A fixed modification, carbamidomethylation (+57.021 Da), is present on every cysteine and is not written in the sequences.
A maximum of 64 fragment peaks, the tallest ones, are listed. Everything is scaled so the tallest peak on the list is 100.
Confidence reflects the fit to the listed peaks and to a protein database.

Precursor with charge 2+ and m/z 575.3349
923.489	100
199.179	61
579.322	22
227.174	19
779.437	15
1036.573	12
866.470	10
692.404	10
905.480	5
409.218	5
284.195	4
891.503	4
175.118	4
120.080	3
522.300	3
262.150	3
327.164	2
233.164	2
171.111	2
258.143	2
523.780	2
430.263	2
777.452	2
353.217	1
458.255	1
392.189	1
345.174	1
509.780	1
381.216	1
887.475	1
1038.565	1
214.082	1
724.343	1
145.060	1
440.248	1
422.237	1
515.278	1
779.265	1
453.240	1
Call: LLGSSLGLFSR
How sure: near certain
Elemental formula: C52H88N14O15
Precursor error: -0.1 ppm
Bonds covered: 10 of 10
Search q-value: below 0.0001
Protein: FH2 domain-containing protein (CELE_Y55F3AM.13, Q9N362)
Taxon: Caenorhabditis elegans
Residues whose order the peaks leave open: none
Assigned peaks:
923.489	100 y9
199.179	61 a2
579.322	22 y5
227.174	19 b2
779.437	15 y7
1036.573	12 y10
866.470	10 y8
692.404	10 y6
905.480	5 y9-H2O
409.218	5 y3
284.195	4 b3
891.503	4 none
175.118	4 y1
120.080	3 imm F
522.300	3 y4
262.150	3 y2
327.164	2 none
233.164	2 none
171.111	2 int LG
258.143	2 int LGS
523.780	2 none
430.263	2 a5
777.452	2 none
353.217	1 b4-H2O
458.255	1 b5
392.189	1 y3-NH3
345.174	1 int LGSS
509.780	1 y10-H2O++
381.216	1 y7-H2O++
887.475	1 none
1038.565	1 none
214.082	1 none
724.343	1 none
145.060	1 int GS
440.248	1 b5-H2O
422.237	1 none
515.278	1 none
779.265	1 none
453.240	1 y9-H2O++

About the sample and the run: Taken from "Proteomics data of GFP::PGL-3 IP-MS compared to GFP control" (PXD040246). Organism: Caenorhabditis elegans. Protease: trypsin. The instrument in this experiment was Orbitrap Exploris 480; ions were fragmented by HCD.